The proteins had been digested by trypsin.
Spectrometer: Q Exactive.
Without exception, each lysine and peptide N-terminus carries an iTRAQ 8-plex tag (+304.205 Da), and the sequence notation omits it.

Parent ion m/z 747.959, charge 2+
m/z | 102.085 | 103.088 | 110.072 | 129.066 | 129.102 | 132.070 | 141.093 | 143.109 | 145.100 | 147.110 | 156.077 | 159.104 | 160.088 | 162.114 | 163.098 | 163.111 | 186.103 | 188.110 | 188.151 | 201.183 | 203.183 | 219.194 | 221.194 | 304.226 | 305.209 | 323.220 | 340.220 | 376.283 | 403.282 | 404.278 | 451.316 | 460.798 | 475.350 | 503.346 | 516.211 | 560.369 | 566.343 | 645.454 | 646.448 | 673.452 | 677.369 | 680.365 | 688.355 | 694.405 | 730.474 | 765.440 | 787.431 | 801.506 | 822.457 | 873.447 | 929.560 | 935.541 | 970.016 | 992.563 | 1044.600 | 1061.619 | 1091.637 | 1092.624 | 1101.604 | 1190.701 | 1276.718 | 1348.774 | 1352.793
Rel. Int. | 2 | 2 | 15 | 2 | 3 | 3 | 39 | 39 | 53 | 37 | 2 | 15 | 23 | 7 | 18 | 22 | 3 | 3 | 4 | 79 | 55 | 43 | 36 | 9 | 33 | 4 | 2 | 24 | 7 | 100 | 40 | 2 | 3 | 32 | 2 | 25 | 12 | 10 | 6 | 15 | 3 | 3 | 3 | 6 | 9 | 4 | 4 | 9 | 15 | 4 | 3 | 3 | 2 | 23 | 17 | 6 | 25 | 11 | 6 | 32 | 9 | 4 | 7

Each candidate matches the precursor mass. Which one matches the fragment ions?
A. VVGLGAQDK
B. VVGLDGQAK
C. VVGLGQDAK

Candidate A. Matched b and y ions stand at 16 for A, 10 for B and 12 for C.

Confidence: 99%
Explained peaks:
305.21 intact tag
376.28 a1
404.28 b1
451.32 y1
475.35 a2
503.35 b2
560.37 b3
566.34 y2
645.45 a4
673.45 b4
677.37 y3-NH3
694.41 y3
730.47 b5
765.44 y4
801.51 b6
822.46 y5
929.56 b7
935.54 y6
992.56 y7
1044.60 b8
1091.64 y8